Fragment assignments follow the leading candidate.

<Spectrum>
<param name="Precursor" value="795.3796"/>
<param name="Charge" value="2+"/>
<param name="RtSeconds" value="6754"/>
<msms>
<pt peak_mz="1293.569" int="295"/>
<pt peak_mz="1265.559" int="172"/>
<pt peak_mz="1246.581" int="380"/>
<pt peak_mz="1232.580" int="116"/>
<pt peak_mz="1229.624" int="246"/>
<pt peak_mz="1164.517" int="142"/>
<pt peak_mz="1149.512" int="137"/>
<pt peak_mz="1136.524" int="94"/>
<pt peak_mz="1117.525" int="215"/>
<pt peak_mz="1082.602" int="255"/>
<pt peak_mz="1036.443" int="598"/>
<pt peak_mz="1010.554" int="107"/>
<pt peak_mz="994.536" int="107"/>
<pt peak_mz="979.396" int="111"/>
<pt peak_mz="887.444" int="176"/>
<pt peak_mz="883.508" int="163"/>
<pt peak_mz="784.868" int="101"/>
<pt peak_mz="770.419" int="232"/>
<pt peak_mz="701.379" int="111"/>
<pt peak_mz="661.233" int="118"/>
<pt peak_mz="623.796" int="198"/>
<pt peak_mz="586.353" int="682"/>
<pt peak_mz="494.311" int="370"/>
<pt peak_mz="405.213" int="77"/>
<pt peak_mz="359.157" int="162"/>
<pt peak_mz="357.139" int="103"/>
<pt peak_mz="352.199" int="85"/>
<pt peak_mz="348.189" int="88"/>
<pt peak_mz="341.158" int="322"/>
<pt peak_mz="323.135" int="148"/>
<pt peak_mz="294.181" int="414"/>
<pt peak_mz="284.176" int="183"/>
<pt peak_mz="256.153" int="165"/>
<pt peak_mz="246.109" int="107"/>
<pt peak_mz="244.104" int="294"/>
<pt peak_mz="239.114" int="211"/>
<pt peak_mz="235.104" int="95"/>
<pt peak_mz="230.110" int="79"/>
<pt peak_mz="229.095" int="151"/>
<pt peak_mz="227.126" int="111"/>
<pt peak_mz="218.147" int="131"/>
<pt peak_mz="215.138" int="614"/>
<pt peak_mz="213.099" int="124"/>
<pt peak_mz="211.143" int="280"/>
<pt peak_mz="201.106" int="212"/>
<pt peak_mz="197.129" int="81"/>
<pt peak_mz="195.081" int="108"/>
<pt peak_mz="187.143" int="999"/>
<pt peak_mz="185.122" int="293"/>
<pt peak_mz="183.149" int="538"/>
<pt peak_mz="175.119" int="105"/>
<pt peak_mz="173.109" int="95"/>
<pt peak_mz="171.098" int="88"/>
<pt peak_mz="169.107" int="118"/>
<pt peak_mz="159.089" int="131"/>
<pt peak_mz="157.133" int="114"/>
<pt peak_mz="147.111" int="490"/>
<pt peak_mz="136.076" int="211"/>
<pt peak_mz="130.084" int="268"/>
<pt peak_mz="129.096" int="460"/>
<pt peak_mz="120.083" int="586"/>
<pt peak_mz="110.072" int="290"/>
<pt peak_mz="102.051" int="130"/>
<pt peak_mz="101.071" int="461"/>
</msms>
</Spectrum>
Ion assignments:
- y1-NH3, 130.084
- y1, 147.111
- a2, 187.143
- b2-H2O, 197.129
- b2, 215.138
- y2, 218.147
- y6, 586.353
- y12^2+, 623.796
- internal-PIC[Methylthio]DAD, 661.233
- y7, 701.379
- y9, 887.444
- y10, 1036.443
- y11, 1149.512
- y12, 1246.581
Peptide: TLEPIC[Methylthio]DADPSALAK
Assignment confidence: 99%
Modified residues: methylthio (MMTS) blocking on C6
Molecular formula: C67H112N16O24S2
Mass error: -1.9 ppm
Cleavages seen: 9 of 14
Protein: RNA-binding protein 26 (RBM26, A0A1D5NWP6)
Protein positions: 20-34
Species: Gallus gallus
Neutral mass: 1588.745 Da
Order not fixed by the main ion series: T1-L2, D7-A8, P10-L13

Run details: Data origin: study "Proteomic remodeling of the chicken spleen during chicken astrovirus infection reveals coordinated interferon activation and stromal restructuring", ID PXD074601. Sample origin: Gallus gallus. Proteolysis was carried out with trypsin. Mass spectrometer: Q Exactive.